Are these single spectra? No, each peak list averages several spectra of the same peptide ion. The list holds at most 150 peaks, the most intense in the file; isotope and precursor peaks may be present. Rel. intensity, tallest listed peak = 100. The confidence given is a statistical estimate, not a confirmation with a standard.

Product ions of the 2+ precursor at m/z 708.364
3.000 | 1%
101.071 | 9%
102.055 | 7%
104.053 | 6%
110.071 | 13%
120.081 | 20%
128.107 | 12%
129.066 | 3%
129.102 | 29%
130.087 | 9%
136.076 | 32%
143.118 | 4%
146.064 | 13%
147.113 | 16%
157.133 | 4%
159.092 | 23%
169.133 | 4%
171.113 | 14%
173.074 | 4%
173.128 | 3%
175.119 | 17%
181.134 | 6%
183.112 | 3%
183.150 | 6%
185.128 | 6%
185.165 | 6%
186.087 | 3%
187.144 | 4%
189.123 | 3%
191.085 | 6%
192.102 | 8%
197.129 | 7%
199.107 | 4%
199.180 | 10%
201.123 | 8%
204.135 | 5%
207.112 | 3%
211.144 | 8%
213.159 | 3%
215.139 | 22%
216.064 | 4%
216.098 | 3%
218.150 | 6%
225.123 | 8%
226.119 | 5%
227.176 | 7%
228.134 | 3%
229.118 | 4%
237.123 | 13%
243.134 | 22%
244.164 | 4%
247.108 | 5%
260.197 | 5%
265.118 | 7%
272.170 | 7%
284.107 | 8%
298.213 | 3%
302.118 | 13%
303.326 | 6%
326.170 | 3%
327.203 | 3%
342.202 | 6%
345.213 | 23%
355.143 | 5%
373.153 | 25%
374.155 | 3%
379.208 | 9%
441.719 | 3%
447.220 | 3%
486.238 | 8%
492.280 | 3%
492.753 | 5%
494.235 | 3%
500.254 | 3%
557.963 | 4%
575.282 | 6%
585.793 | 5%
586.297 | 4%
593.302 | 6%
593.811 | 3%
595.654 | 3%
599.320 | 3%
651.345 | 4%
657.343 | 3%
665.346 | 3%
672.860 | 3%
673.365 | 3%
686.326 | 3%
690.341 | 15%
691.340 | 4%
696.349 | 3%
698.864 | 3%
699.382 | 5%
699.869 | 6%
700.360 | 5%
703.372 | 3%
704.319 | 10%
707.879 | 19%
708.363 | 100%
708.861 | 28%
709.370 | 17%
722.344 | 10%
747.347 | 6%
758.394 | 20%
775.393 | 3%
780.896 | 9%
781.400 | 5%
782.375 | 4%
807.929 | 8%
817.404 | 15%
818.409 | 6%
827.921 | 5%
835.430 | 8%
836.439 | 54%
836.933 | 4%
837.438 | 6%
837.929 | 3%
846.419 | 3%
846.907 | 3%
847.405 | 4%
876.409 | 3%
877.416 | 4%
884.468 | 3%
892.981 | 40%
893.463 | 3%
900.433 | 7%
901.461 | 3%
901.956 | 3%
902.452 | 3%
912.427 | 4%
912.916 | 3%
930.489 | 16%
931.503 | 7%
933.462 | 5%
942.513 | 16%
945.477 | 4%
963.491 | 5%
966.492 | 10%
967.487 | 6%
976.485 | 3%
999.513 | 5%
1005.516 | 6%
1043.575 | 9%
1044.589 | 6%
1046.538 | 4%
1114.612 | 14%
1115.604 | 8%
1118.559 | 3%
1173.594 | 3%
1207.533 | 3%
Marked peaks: 147.113 y1, 204.135 y2, 447.220 y4, 575.282 y5, 704.319 y6, 817.404 y7, 930.489 y8, 1043.575 y9, 1114.612 y10, 302.118 b2, 373.153 b3, 486.238 b4, 599.320 b5, 129.102 y1-H2O, 130.087 y1-NH3, 284.107 b2-H2O, 355.143 b3-H2O, 146.064 a1, 708.363 precursor(2+), 298.213 internal-ALL, 101.071 immonium Q, 102.055 immonium E, 104.053 immonium M, 374.155 b3 13C, 708.861 precursor(2+) 13C, 709.370 precursor(2+) 13C2, 818.409 y7 13C, 931.503 y8 13C, 1044.589 y9 13C, 1115.604 y10 13C
Peptide matches:
1. [+42.0106]-MQALLLEQQDGK - secure, 99%
Monoisotopic mass: 1414.7126 Da
Cleavages seen: 9 of 11
From protein: Probable acrylyl-CoA reductase AcuI (acuI, P26646)
Residues: 1-12
Protein's organism: Escherichia coli
Order not fixed by the main ion series: M1-Q2, Q9-D10

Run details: The sample under study is from Escherichia coli. Fragmentation by HCD.